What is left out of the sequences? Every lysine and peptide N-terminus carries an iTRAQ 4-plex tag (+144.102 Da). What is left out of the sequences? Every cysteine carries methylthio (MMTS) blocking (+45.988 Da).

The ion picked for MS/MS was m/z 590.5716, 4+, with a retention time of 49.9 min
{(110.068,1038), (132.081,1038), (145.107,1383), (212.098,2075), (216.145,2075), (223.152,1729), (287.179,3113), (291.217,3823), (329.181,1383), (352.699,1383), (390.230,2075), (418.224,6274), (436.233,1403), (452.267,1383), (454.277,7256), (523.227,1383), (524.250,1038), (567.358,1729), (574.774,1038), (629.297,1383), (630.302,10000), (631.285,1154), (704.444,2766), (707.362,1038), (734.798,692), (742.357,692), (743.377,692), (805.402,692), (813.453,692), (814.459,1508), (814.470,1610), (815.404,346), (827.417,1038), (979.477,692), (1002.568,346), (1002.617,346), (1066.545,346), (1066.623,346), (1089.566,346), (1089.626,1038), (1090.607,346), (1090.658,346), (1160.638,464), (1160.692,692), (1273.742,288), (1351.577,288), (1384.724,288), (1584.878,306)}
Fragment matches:
- y1 +K, 291.217
- y2 +Y, 454.277
- y3 +I, 567.358
- y7, 1002.568
- y8 +S, 1089.626
- y9 +A, 1160.638
- y10 +L, 1273.742
- b1 +A, 216.145
- b2 +A, 287.179
- b3 +M, 418.224
- b5 +PD, 630.302
- b6 +I, 743.377
- a3, 390.230
- internal ITN, 329.181
- tag ion, 145.107
Best match: AAMPDITNQLASAVQHIYK
Confidence in the match: 99%
Mods: only the fixed ones
Chemical formula: C99[13C]6H171N27[15N]2O30S
Precursor error: -1.5 ppm
Matched intensity: 57%
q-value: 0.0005
Source protein: Lipase, GDSL (COLO4_29176, A0A1R3HG37)
Stretches of unproven order: P4-D5, T7-Q9, A13-H16

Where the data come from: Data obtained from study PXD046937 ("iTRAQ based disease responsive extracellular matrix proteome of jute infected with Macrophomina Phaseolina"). Organism(s): Corchorus olitorius. ECM proteins extracted with CaCl2 buffer from seedlings, acetone washed, trypsin digested, iTRAQ 4-plex labelled, pooled, SCX fractionated into 8 fractions, nanoLC-MS/MS on TripleTOF 6600 in IDA mode. Digestion protease: trypsin. Spectrometer: TripleTOF 6600.